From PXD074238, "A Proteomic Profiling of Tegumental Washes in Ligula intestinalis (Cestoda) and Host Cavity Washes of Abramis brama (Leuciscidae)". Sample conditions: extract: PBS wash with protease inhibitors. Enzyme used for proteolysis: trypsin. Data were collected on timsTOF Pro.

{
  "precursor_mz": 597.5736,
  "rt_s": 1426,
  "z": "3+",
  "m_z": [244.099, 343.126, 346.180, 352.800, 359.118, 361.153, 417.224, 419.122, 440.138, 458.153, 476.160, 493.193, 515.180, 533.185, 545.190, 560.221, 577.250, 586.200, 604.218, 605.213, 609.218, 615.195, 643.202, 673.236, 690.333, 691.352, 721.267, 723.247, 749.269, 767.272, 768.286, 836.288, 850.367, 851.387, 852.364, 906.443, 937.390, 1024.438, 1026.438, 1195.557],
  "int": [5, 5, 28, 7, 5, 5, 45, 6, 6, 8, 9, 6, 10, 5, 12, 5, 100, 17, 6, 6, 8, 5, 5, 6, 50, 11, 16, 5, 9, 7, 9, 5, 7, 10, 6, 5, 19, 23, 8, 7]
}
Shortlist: {"ASSDDQYSSC(+57.02)LC(+57.02)ANGR": "99%"}
Modifications: carbamidomethylation on C10 and carbamidomethylation on C12
Chemical formula: C68H107N23O30S2
Bond coverage: 9 of 15
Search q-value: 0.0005
Neutral mass: 1789.699 Da
Peak labels: y3 (346.180), y4 (417.224), y5 (577.250), y6 (690.333), y7 (850.367), y8 (937.390), y9 (1024.438), b5 (476.160), b6 (604.218), b7 (767.272), y5-NH3 (560.221), b4-H2O (343.126), b5-H2O (458.153), b6-H2O (586.200), b7-H2O (749.269), int(DDQ) (359.118), int(SC(+57.02)L) (361.153)